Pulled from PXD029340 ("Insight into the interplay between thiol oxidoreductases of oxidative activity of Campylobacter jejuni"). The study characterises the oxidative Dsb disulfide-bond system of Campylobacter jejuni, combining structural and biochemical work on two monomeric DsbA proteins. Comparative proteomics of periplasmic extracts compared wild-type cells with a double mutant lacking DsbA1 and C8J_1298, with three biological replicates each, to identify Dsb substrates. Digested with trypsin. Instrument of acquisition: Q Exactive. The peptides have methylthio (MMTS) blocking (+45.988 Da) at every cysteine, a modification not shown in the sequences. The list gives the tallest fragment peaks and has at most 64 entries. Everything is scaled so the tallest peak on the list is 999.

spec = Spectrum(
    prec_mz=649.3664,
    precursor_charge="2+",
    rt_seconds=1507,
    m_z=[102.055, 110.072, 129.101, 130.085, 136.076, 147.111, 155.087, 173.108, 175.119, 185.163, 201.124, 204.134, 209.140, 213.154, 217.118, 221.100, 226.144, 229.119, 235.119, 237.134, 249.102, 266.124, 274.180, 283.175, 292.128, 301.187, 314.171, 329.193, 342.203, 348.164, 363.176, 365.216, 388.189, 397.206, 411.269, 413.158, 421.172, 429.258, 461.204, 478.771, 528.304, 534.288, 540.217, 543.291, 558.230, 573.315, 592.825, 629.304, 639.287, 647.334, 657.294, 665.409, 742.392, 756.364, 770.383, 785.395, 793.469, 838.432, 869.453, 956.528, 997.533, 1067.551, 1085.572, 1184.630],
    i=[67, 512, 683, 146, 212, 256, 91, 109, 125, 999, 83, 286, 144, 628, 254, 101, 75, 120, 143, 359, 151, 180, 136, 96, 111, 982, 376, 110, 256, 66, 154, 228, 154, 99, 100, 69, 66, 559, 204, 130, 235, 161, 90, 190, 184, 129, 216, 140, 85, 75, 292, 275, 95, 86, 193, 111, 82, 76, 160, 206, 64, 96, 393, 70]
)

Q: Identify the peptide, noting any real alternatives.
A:
#1 IVEYQHVKPGK, 0.99

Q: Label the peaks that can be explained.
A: 147.111 (y1), 204.134 (y2), 301.187 (y3), 665.409 (y6), 793.469 (y7), 956.528 (y8), 478.771 (y8++), 1085.572 (y9), 543.291 (y9++), 592.825 (y10++), 342.203 (b3), 770.383 (b6), 869.453 (b7), 129.101 (y1-H2O), 130.085 (y1-NH3), 283.175 (y3-H2O), 411.269 (y4-H2O), 534.288 (y9-H2O++), 185.163 (a2), 742.392 (a6), 201.124 (internal-VE-CO), 209.140 (internal-HV-CO), 229.119 (internal-VE), 237.134 (internal-HV), 266.124 (internal-QH), 292.128 (internal-YQ), 421.172 (internal-EYQ), 558.230 (internal-EYQH), 102.055 (immonium E), 110.072 (immonium H), 136.076 (immonium Y)

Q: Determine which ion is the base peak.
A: The signal at m/z 185.163 corresponds to a2, namely the first 2 residues (IV), charge 1+, minus CO.

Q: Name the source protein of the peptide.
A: Elongation factor P (efp, A8FKX4), residues 24 to 34.

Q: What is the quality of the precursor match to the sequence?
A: The m/z should be 649.3668 in theory, so the error is -0.6 ppm.

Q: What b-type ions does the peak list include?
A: b3, b6 and b7.